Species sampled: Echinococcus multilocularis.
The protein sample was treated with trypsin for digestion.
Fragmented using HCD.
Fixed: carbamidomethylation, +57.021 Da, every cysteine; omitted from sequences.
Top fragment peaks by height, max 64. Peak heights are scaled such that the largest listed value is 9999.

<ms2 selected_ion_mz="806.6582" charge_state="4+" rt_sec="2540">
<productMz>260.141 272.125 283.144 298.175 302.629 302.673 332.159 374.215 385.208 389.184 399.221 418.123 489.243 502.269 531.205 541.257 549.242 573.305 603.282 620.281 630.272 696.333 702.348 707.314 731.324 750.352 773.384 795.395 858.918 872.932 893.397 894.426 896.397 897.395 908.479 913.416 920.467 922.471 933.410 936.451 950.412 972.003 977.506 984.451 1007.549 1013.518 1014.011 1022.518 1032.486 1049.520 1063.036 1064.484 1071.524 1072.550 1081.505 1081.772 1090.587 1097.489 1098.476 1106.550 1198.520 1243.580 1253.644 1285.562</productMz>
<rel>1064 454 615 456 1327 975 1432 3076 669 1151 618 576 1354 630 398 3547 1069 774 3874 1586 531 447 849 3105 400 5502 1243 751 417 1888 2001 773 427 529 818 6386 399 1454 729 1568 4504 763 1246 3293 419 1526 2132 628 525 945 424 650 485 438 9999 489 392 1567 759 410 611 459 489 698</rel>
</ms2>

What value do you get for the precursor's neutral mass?
Take the m/z, subtract 1.00728, multiply what remains by 4, and you get 3222.604 Da.

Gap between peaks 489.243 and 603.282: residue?
The residue mass of asparagine (N) is 114.043, which matches the gap of 114.039.

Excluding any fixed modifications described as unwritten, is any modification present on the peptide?
No, nothing to report.

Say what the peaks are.
260.141 = b2, 272.125 = internal AEA, 298.175 = internal TVP, 332.159 = internal PAY, 374.215 = y3, 385.208 = internal IAEA, 389.184 = b3, 489.243 = y4, 502.269 = b4, 541.257 = y9++, 573.305 = b5, 603.282 = y5, 702.348 = b6, 750.352 = y6, 773.384 = b7, 872.932 = b16++, 896.397 = y7-NH3, 913.416 = y7, 922.471 = b17++, 936.451 = b8, 972.003 = b18++, 984.451 = y8, 1013.518 = b19-H2O++, 1014.011 = b19-NH3++, 1022.518 = b19++, 1049.520 = b9, 1064.484 = y9-NH3, 1081.505 = y9, 1106.550 = b10

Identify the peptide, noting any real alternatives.
1) MKEIAEAYLGTEVTHAVVTVPAYFNDAQR	99%

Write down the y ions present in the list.
y3, y4, y5, y6, y7, y8 and y9.

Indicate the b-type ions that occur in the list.
b2, b3, b4, b5, b6, b7, b8, b9, b10, b16, b17, b18 and b19.

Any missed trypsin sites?
The enzyme failed to cut after K2, giving a count of 1.